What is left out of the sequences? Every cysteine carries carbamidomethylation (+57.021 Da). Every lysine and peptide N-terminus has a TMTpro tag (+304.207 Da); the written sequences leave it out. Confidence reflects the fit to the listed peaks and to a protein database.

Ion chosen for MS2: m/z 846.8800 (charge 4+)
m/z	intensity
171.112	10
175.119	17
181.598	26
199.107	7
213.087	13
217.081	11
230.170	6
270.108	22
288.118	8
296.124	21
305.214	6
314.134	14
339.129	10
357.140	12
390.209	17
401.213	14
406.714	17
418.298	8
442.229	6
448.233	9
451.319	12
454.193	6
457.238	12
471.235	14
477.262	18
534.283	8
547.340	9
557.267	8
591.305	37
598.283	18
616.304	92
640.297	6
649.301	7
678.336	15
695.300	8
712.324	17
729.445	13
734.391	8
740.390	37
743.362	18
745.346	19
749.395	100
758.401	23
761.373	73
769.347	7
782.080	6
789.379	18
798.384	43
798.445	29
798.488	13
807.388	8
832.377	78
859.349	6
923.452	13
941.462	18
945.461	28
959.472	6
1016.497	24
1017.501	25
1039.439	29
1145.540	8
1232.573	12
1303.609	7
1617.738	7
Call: GDGGST[+79.9663]PTPGDSLQNPDTASEALSEPESQR (prob. 95%)
PTMs: phosphorylation on T6 | Matched intensity: 54% | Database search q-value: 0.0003
Peak annotations: {"171.112": "int PT-CO", "175.119": "y1", "199.107": "int PT", "213.087": "int PD", "217.081": "int DT", "270.108": "int PGD", "288.118": "int DTA", "296.124": "int PDT-H2O", "305.214": "whole tag", "314.134": "int PDT", "357.140": "int PGDS", "390.209": "y3", "477.262": "b2", "534.283": "b3", "591.305": "b4", "598.283": "int PGDSLQ", "616.304": "y5", "678.336": "b5", "745.346": "y6", "761.373": "b6-H3PO4", "832.377": "y7", "859.349": "b6", "945.461": "y8", "959.472": "b8-H3PO4", "1016.497": "y9", "1017.501": "y9 isotope", "1039.439": "b8-H2O", "1145.540": "y10", "1232.573": "y11", "1303.609": "y12"}

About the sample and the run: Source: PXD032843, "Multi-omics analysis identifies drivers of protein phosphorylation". In terms of species, the sample is from Mus musculus. Conditions of this sample: strain: Collaborative Cross strains (mixed in multiplex); material: heart; treatment: fasted 6 hours; extract: Fe-NTA phosphopeptide enrichment; multiplexed samples: male and female mice of 58 Collaborative Cross strains plus pooled reference. Peptides were generated by digestion with trypsin. Which fragmentation method? HCD.